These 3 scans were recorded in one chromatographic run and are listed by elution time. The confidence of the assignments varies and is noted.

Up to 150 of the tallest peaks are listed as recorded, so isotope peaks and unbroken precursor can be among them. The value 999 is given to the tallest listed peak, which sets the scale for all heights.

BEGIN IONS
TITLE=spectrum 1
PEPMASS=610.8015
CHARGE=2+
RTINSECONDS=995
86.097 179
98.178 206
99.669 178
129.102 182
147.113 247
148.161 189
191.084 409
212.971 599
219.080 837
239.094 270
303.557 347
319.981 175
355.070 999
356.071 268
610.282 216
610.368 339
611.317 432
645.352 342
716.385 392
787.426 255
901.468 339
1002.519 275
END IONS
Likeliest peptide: M[Oxidation]ATNAAAQN[Deamidated]AIK
Confidence in the match: 60%
Could also be: M[Oxidation]ATNAAAQ[Deamidated]NAIK, 35%
Positional isomers that this scan does not fully resolve.
Taxon: Bos taurus
Measured neutral mass: 1219.588 Da
Fragment assignments under the best match: 147.113 y1 +K; 645.352 y6; 716.385 y7 +A; 787.426 y8 +A; 901.468 y9 +N; 1002.519 y10 +T; 219.080 b2 +M[Oxidation]A; 129.102 y1-H2O; 191.084 a2; 86.097 Imm-L/I

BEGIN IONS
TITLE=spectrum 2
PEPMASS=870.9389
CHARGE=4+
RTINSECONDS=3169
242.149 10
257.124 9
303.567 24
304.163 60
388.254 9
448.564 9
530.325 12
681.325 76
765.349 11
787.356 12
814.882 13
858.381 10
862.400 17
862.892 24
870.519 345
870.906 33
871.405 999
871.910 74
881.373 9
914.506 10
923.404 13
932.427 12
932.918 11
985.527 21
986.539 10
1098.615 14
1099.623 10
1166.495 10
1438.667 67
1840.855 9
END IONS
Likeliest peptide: QLQEQHYQQYM[Oxidation]QQLYQVQLAQQQAALQK with an M+2 precursor
Confidence in the match: 45%
Could also be: QLQ[Deamidated]EQHYQQYM[Oxidation]QQLYQVQLAQQQAALQK with an M+1 precursor, 5%
The 1 Da shift has two readings: isotope or deamidation.
Measured neutral mass: 3479.726 Da (M+2 peak)
Fragment assignments under the best match: 388.254 y3 +LQK; 530.325 y5 +AA; 914.506 y8 +QQQ; 985.527 y9 +A; 1098.615 y10 +L; 242.149 b2 +QL; 1166.495 b9-NH3; 923.404 b14-NH3 2+; 1099.623 y10 iso1

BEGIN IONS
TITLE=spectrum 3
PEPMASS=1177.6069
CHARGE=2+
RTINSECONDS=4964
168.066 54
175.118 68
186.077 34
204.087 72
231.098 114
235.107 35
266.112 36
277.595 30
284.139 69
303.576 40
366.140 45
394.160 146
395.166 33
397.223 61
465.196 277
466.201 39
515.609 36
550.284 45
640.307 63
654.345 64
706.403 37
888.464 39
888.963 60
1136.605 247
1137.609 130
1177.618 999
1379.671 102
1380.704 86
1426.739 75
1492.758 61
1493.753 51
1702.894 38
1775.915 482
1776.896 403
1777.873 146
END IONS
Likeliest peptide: TEYAIPWLNEPSFVFADVVR with an M+1 precursor
Confidence in the match: 90%
Modified residues: none
Formula: C112H161N25O31
Calculated mass: 2352.1790 Da
Matched intensity: 61%
Taxon: Bos taurus
Measured neutral mass: 2353.199 Da (M+1 peak)
Fragment assignments: 175.118 y1 +R; 1136.605 y10; 1379.671 y12 +NE; 1492.758 y13 +L; 1775.915 y15 +PW; 888.464 y15 2+; 231.098 b2 +TE; 394.160 b3 +Y; 465.196 b4 +A; 1776.896 b15-H2O; 1777.873 b15-NH3; 235.107 int(YA); 284.139 int(PW); 397.223 int(IPW); 640.307 int(PWLNE); 395.166 b3 iso1; 466.201 b4 iso1; 888.963 y15 2+ iso1; 1137.609 y10 iso1; 1493.753 y13 iso1

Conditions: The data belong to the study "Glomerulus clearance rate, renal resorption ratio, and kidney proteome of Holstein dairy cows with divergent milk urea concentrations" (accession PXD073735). The sample was taken from Bos taurus. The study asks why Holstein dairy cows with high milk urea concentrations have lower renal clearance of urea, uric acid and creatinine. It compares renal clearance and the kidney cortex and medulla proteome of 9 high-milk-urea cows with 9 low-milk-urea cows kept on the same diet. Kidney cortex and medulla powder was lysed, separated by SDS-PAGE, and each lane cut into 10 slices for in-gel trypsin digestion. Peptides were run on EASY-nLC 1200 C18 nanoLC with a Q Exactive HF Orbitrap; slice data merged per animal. Recorded for this sample: strain: German Holstein; material: kidney cortex and medulla; medium: total mixed ration, 15% crude protein. The enzyme used for digestion was trypsin. Spectra from Q Exactive HF.